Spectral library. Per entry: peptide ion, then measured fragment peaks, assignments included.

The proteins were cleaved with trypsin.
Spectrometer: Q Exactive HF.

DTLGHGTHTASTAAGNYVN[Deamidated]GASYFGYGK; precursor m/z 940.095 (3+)
204.135 5 y2+
424.219 20 y4+
460.713 6 b9++
496.237 12 b10++
539.748 5 b11++
563.286 5
571.285 16 y5+
572.264 20
581.266 33 b6+
584.231 5
590.271 12 b12++
616.787 31 b13-H2O++
625.791 19 b13++
661.313 23 b14++
689.819 19 b15++
732.846 12
733.336 10
738.322 8 b16-NH3++
746.842 46 b16++
805.864 5
814.376 11
819.368 18 b8+
821.381 14 y7+
828.376 30 b17++
855.389 5
869.401 5 b18-NH3++
892.424 5 y8+
949.446 24 y9+
991.457 11 b10+
1046.468 5 y10-H2O+
1064.468 100 y10+
1163.537 46 y11+
1165.526 10
1174.530 19
1261.566 6
1326.596 14 y12+
1378.627 6 b15+
1497.646 12 y14+
1498.630 5
1568.695 5 y15+
Assignment confidence: confident, 99%